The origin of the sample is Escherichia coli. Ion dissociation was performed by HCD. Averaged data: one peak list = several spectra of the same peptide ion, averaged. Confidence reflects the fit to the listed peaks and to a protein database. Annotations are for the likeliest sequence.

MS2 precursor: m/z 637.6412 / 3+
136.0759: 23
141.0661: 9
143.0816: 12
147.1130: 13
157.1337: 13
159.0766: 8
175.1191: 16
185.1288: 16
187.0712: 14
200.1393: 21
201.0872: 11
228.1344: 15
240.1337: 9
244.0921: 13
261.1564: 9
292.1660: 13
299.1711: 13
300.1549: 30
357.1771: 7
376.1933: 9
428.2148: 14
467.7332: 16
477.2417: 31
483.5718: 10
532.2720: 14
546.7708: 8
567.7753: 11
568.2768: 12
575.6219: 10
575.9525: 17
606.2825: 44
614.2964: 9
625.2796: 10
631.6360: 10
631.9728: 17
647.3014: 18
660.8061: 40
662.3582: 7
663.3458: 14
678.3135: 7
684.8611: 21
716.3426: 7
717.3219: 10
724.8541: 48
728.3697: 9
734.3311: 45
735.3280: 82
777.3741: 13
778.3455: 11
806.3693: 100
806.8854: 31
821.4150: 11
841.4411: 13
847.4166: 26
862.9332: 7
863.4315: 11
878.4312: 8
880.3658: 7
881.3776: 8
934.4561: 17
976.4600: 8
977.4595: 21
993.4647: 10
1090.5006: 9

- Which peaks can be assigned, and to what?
  175.1191 y1
376.1933 y3
477.2417 y4
606.2825 y5
735.3280 y6
806.3693 y7
934.4561 y8
467.7332 y8 2+
567.7753 y10 2+
625.2796 y11 2+
660.8061 y12 2+
724.8541 y13 2+
862.9332 y15 2+
575.6219 y15 3+
187.0712 b2
300.1549 b3
662.3582 b6
777.3741 b7
977.4595 b9
717.3219 y6-H2O
716.3426 y13-NH3 2+
159.0766 a2
631.6360 p-H2O 3+
631.9728 p-NH3 3+
200.1393 int. KA
201.0872 int. AE
292.1660 int. YK
136.0759 Imm-Y
568.2768 y10 2+ isotope
575.9525 y15 3+ isotope
863.4315 y15 2+ isotope

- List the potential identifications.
  ADLYKADAEKAEETSNR
Confidence: 99%